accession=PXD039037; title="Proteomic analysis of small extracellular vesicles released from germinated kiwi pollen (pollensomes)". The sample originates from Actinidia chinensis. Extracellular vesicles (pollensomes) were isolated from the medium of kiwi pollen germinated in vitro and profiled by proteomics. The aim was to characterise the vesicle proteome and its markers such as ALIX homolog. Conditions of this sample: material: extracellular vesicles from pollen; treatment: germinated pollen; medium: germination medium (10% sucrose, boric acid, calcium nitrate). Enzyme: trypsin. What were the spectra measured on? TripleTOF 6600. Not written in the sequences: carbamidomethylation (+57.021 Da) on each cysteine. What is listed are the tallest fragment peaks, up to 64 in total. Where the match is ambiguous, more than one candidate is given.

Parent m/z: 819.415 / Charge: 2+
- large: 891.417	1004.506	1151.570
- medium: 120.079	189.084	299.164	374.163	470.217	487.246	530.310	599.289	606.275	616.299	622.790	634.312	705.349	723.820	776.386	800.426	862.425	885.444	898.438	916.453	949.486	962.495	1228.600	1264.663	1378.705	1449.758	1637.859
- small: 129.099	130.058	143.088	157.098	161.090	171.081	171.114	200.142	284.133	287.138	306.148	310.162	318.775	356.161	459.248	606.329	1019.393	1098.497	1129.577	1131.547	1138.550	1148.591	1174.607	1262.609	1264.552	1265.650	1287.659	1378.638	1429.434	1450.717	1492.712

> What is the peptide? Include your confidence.
STANLFLDAVCIGEK
Probability: 99%

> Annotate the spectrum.
606.28 y5
705.35 y6
776.39 y7
891.42 y8
1004.51 y9
1151.57 y10
1264.66 y11
1378.71 y12
1449.76 y13
189.08 b2
374.16 b4
487.25 b5
634.31 b6
862.43 b8
356.16 b4-H2O
470.22 b5-NH3
616.30 b6-H2O
916.45 b9-NH3
1287.66 b12-H2O
161.09 a2
120.08 F immonium